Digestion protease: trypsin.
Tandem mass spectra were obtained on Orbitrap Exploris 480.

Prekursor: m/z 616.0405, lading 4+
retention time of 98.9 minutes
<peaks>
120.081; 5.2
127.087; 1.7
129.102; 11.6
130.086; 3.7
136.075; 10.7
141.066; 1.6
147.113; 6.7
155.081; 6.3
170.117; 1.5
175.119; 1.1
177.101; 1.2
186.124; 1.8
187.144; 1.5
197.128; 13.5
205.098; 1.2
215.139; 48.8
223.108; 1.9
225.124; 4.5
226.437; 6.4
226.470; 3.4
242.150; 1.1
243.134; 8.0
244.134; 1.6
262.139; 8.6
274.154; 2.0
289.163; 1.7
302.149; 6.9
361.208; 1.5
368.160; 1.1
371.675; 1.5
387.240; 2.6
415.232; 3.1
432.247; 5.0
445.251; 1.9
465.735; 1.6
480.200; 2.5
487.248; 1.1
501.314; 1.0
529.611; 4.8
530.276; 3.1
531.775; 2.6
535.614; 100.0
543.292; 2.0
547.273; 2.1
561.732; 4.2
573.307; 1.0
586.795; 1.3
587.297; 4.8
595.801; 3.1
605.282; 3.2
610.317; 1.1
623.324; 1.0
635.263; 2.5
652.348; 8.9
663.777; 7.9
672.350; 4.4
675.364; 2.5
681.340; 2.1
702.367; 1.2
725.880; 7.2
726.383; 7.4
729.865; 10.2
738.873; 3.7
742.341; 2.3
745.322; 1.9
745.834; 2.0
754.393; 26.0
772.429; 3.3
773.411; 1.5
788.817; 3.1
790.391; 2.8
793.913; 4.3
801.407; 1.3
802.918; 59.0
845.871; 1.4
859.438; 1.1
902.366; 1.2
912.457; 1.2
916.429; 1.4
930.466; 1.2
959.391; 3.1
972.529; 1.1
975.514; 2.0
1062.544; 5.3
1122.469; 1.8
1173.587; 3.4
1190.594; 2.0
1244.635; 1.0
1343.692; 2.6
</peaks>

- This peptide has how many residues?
  23 residues.

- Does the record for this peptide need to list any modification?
  Yes. Modification entry: carbamidomethylation on C16 and carbamidomethylation on C18.

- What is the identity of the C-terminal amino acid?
  It is arginine (R).

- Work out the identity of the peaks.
  175.119	y1 +R
289.163	y3 +GG
445.251	y5 +GV
605.282	y6 +C(+57.02)
742.341	y7 +H
371.675	y7 2+
902.366	y8 +C(+57.02)
959.391	y9 +G
480.200	y9 2+
1122.469	y10 +Y
561.732	y10 2+
635.263	y11 2+ +F
663.777	y12 2+ +G
788.817	y14 2+ +SY
215.139	b2 +LT
772.429	b8
972.529	b10 +LS
197.128	b2-H2O
242.150	b5-H2O 2+
187.144	a2
368.160	int(YGF)
120.081	immonium F
136.075	immonium Y

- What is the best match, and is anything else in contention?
  LTTGKEAALSYGFYGC(+57.02)HC(+57.02)GVGGR [firm]

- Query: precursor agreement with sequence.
  Error in ppm: +0.6 (calculated m/z 616.0401).

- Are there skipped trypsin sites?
  1; cleavage was missed after K5.